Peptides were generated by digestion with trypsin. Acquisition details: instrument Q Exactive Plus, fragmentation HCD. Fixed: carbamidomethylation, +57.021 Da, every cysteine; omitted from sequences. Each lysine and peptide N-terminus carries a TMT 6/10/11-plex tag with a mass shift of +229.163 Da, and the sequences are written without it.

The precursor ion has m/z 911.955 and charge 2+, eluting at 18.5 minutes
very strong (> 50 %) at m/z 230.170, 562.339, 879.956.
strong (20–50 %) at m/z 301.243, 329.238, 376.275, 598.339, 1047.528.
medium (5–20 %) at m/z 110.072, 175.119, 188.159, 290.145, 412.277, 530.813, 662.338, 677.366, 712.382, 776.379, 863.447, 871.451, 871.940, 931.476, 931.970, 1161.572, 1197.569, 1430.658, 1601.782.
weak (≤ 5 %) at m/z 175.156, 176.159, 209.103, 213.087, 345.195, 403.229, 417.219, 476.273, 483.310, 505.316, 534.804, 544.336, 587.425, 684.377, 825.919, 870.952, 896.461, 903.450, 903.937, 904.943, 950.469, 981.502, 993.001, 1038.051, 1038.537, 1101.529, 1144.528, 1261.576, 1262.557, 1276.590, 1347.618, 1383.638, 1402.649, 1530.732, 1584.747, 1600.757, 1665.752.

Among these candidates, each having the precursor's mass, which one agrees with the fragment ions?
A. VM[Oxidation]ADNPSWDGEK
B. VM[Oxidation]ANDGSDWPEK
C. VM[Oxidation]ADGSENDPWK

A, sequence VM[Oxidation]ADNPSWDGEK. b and y ions matched: 14 for A, 8 for B and 8 for C.

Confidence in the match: very strong
Labelled peaks: intact tag (230.170), a1 (301.243), b1 (329.238), y1 (376.275), b2-CH4SO (412.277), b2 (476.273), b3-CH4SO (483.310), y2 (505.316), y3 (562.339), b4-CH4SO (598.339), b4 (662.338), y4 (677.366), b5-CH4SO (712.382), b5 (776.379), y5 (863.447), parent-CH4SO^2 (879.956), b7-CH4SO (896.461), parent-NH3^2 (903.450), y6 (950.469), y7 (1047.528), y8 (1161.572), b9-CH4SO (1197.569), b9 (1261.576), y9 (1276.590), b11-CH4SO (1383.638)